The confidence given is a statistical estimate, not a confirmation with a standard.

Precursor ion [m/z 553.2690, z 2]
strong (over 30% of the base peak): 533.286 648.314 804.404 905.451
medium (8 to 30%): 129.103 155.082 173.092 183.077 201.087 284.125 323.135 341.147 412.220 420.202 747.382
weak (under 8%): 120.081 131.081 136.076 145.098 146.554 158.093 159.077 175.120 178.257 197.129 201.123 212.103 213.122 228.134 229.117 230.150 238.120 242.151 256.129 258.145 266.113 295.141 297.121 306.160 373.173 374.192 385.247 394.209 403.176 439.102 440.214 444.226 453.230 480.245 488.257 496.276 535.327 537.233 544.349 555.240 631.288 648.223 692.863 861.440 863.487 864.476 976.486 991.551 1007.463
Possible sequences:
* EATGVDINMR: 0.99
Mass error: +0.1 ppm; Share of listed intensity explained: 74%; Bond coverage: 9 of 9; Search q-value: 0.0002; Source protein: Adenylate cyclase type 7 (ADCY7, P51828); Species: Homo sapiens; Precursor neutral mass: 1104.523 Da
Annotated peaks: TG-CO internal at 131.081 | y1-NH3 at 158.093 | TG internal at 159.077 | a2 at 173.092 | y1 at 175.120 | b2-H2O at 183.077 | b2 at 201.087 | DI-CO internal at 201.123 | IN internal at 228.134 | DI internal at 229.117 | TGV internal at 258.145 | b3-H2O at 284.125 | y2 at 306.160 | b4-H2O at 341.147 | TGVD internal at 373.173 | y6(2+) at 374.192 | y3-NH3 at 403.176 | y3 at 420.202 | b5-H2O at 440.214 | y8-H2O(2+) at 444.226 | y8(2+) at 453.230 | y4 at 533.286 | b6-H2O at 555.240 | y5-NH3 at 631.288 | y5 at 648.314 | y6 at 747.382 | y7 at 804.404 | y8 at 905.451 | y9 at 976.486

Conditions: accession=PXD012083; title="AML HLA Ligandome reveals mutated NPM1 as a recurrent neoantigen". The analysed material came from Homo sapiens. Recorded for this sample: clinical group: acute myeloid leukemia; extract: HLA-bound peptides (immunoprecipitation). The analysis was done without digesting the sample with a protease. Acquired with HCD fragmentation.